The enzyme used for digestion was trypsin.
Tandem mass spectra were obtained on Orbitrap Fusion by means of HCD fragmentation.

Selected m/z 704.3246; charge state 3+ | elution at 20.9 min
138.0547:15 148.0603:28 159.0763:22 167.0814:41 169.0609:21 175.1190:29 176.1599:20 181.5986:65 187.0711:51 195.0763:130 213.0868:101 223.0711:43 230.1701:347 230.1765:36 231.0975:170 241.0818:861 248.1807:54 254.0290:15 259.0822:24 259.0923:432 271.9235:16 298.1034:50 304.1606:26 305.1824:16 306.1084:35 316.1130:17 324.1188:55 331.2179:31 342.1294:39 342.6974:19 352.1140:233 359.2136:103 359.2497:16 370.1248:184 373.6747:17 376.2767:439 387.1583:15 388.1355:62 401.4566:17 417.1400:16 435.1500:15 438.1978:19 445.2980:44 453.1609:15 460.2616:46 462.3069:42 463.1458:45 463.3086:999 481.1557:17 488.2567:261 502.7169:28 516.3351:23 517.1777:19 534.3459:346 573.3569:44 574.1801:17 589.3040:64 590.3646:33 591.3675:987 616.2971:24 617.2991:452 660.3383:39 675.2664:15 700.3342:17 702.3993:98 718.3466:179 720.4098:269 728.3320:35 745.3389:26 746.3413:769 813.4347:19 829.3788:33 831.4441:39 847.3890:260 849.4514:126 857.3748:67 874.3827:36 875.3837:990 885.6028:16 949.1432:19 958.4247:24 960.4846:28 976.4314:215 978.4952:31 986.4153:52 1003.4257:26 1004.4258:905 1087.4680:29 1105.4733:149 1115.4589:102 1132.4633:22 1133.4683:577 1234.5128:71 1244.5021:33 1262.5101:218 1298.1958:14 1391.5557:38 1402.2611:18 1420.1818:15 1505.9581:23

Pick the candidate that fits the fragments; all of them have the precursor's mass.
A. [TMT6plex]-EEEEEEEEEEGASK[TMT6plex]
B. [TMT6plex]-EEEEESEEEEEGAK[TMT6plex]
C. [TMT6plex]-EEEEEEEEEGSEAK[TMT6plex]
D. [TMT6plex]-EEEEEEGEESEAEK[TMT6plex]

Option A. Matching b and y ions: 16 for A, 6 for B, 13 for C and 7 for D.

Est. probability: 99%
Fragment ions:
m/z 159.0763: internal-AS
m/z 169.0609: internal-EG-H2O
m/z 187.0711: internal-EG
m/z 230.1701: whole tag
m/z 231.0975: internal-EE-CO
m/z 241.0818: internal-EE-H2O
m/z 259.0923: internal-EE
m/z 298.1034: internal-EEG-H2O
m/z 316.1130: internal-EEG
m/z 331.2179: a1+
m/z 359.2136: b1+
m/z 359.2497: y1-NH3+
m/z 370.1248: internal-EEE-H2O
m/z 376.2767: y1+
m/z 388.1355: internal-EEE
m/z 445.2980: y2-H2O+
m/z 460.2616: a2+
m/z 463.3086: y2+
m/z 488.2567: b2+
m/z 516.3351: y3-H2O+
m/z 517.1777: internal-EEEE
m/z 534.3459: y3+
m/z 573.3569: y4-H2O+
m/z 589.3040: a3+
m/z 591.3675: y4+
m/z 617.2991: b3+
m/z 702.3993: y5-H2O+
m/z 718.3466: a4+
m/z 720.4098: y5+
m/z 728.3320: b4-H2O+
m/z 746.3413: b4+
m/z 831.4441: y6-H2O+
m/z 847.3890: a5+
m/z 849.4514: y6+
m/z 857.3748: b5-H2O+
m/z 875.3837: b5+
m/z 960.4846: y7-H2O+
m/z 976.4314: a6+
m/z 978.4952: y7+
m/z 986.4153: b6-H2O+
m/z 1004.4258: b6+
m/z 1105.4733: a7+
m/z 1115.4589: b7-H2O+
m/z 1133.4683: b7+
m/z 1234.5128: a8+
m/z 1244.5021: b8-H2O+
m/z 1262.5101: b8+
m/z 1391.5557: b9+